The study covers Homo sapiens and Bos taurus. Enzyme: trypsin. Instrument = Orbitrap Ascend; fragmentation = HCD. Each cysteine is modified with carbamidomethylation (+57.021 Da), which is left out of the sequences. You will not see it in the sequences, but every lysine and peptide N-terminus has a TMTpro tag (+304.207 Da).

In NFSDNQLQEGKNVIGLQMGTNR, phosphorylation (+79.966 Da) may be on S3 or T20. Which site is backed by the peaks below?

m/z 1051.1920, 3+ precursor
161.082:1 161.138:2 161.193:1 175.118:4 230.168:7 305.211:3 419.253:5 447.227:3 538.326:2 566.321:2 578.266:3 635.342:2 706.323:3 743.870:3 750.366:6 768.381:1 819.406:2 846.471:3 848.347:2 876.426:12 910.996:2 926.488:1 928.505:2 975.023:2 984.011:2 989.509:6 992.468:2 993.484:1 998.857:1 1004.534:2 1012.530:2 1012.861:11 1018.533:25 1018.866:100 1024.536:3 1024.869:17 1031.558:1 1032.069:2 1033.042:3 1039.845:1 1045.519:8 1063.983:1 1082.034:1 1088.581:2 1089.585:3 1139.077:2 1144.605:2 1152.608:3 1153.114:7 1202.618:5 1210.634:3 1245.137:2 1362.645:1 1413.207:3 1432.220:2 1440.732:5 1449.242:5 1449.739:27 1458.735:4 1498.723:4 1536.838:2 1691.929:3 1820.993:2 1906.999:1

y8 at 876.426, y9 at 989.509 and y11 at 1202.618 can be explained by S3 but not by T20. It is on S3, making the peptide NFS(ph)DNQLQEGKNVIGLQMGTNR.

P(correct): 0.99
Annotation: 1018.533 -> parent-H3PO4+++, 876.426 -> y8, 1045.519 -> parent-NH3+++, 1153.114 -> y18++ iso1, 750.366 -> b4-H3PO4, 989.509 -> y9, 419.253 -> b1, 1202.618 -> y11, 175.118 -> y1, 1089.585 -> b14-H3PO4++, 1152.608 -> y18++, 846.471 -> y13++, 447.227 -> y4, 305.211 -> whole tag, 706.323 -> y6, 578.266 -> y5, 1033.042 -> b13-H3PO4++, 1691.929 -> y13, 566.321 -> b2, 992.468 -> b6-H3PO4, 1432.220 -> b20++, 1088.581 -> y10, 1820.993 -> y14, 635.342 -> b3-H3PO4, 848.347 -> b4, 975.023 -> y15++, 819.406 -> y7, 538.326 -> a2, 910.996 -> y14++, 1082.034 -> b13++, 1362.645 -> b9-H3PO4, 1031.558 -> y16++, 926.488 -> b11-H3PO4++